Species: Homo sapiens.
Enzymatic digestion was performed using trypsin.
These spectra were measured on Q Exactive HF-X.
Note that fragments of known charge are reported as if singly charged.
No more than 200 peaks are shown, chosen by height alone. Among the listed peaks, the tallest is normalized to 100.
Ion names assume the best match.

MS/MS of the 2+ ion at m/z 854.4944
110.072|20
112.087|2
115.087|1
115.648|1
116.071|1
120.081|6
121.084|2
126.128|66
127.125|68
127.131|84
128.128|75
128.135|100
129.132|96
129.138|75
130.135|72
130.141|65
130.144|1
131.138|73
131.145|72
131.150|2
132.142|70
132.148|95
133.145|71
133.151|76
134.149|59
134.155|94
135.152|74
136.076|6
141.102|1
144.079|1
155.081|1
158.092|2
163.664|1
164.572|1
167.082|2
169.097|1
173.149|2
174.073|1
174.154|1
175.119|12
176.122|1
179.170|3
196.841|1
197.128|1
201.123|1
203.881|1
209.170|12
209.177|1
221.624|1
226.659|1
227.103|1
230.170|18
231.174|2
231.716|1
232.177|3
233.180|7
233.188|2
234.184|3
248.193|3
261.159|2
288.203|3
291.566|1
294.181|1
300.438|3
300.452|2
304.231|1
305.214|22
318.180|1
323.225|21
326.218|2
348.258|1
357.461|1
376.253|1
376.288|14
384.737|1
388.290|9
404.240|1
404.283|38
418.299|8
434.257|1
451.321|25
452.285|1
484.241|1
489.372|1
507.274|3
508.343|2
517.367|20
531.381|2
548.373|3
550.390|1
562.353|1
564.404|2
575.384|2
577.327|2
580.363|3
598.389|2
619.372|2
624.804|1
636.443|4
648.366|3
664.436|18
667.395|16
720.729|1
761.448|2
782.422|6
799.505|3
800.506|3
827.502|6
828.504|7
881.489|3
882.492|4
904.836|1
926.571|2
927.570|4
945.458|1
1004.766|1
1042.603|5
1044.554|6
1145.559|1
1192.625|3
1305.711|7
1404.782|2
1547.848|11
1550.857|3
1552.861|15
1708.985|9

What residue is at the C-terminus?
K = lysine.

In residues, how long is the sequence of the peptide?
A total of 9 residues.

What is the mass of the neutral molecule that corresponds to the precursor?
The expression (m/z − 1.00728) × 2 evaluates to 1706.974 Da.

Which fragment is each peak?
m/z 451.321: y1+
m/z 580.363: y2+
m/z 667.395: y3+
m/z 782.422: y4+
m/z 881.489: y5+
m/z 1044.554: y6+
m/z 404.283: b1+
m/z 517.367: b2+
m/z 664.436: b3+
m/z 827.502: b4+
m/z 926.571: b5+
m/z 562.353: y2-H2O+
m/z 376.288: a1+
m/z 489.372: a2+
m/z 636.443: a3+
m/z 799.505: a4+
m/z 120.081: imm(F)
m/z 136.076: imm(Y)
m/z 305.214: cleaved tag
m/z 126.128: tag reporter
m/z 127.125: tag reporter
m/z 127.131: tag reporter
m/z 128.128: tag reporter
m/z 128.135: tag reporter
m/z 129.132: tag reporter
m/z 129.138: tag reporter
m/z 130.135: tag reporter
m/z 130.141: tag reporter
m/z 130.144: tag reporter
m/z 131.138: tag reporter
m/z 131.145: tag reporter
m/z 131.150: tag reporter
m/z 132.142: tag reporter
m/z 132.148: tag reporter
m/z 133.145: tag reporter
m/z 133.151: tag reporter
m/z 134.149: tag reporter
m/z 134.155: tag reporter
m/z 135.152: tag reporter
m/z 121.084: imm(F) 13C
m/z 800.506: a4+ 13C

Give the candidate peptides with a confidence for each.
[+304.2071]-VLFYVDSEK[+304.2071] - almost certain, 99%

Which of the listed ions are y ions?
y1, y2, y3, y4, y5 and y6.

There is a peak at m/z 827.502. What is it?
m/z 827.502: b4+, the first 4 residues (VLFY), charge 1+.

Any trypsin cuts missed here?
None.

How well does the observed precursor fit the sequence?
The deviation from the calculated m/z of 854.4943 is +0.1 ppm.